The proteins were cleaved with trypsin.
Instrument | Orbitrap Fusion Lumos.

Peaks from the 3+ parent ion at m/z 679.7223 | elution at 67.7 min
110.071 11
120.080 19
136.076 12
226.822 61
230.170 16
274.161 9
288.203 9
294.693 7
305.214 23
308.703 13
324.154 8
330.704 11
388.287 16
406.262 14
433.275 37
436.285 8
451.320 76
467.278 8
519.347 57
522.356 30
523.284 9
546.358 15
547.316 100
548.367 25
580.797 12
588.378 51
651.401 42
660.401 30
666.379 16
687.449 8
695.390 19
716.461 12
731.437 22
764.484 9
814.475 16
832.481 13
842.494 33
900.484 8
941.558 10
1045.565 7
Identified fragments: y1 at 451.320, y2 at 522.356, y3 at 651.401, y4 at 764.484, b1 at 406.262, b2 at 519.347, b5 at 842.494, b6 at 941.558, int. PPE at 324.154, cleaved tag at 305.214
Assignment: (tmtpro)-TLPPEVM(ox)ANIEAK(tmtpro)
Conf.: confident
Error: -1.1 ppm | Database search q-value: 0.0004